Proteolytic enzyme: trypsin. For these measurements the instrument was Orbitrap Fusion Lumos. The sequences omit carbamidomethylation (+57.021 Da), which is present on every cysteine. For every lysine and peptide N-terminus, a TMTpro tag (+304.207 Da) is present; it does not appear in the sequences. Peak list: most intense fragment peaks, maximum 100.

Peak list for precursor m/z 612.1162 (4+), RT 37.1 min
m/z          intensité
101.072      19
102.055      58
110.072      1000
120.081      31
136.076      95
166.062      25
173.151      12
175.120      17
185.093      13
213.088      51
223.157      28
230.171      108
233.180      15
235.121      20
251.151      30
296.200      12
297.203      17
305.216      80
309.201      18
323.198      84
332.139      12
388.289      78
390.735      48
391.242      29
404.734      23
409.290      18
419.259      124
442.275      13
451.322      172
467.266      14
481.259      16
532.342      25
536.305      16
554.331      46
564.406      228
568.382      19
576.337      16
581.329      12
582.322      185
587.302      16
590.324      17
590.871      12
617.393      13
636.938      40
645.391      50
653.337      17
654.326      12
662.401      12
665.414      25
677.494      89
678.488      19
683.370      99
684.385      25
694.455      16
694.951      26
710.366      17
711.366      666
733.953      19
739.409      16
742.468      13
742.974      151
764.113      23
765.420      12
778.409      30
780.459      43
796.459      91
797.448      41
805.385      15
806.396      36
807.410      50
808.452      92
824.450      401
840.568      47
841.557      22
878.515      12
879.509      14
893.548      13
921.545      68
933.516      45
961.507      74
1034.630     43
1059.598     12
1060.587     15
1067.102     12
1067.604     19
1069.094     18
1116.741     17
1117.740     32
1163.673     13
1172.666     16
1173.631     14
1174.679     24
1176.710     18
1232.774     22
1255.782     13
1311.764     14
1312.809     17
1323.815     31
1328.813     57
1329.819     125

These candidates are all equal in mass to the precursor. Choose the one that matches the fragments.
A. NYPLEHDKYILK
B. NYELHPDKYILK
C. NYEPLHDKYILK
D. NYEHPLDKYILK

NYELHPDKYILK, option B.

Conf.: very strong
Marked peaks: y1 = 451.32; y2 = 564.41; y3 = 677.49; y5(2+) = 636.94; y7(2+) = 742.97; b1 = 419.26; b2 = 582.32; b3 = 711.37; b4 = 824.45; b5 = 961.51; b5(2+) = 481.26; b7(2+) = 587.30; b9(3+) = 590.32; a2 = 554.33; a3 = 683.37; a4 = 796.46; a5 = 933.52; int(PD-CO) = 185.09; int(PD) = 213.09; int(LH-CO) = 223.16; int(HP) = 235.12; int(LH) = 251.15; int(PDK) = 645.39; int(PDKY) = 808.45; int(PDKYI) = 921.55; int(PDKYIL) = 1034.63; immonium E = 102.06; immonium H = 110.07; immonium Y = 136.08; tag ion = 305.22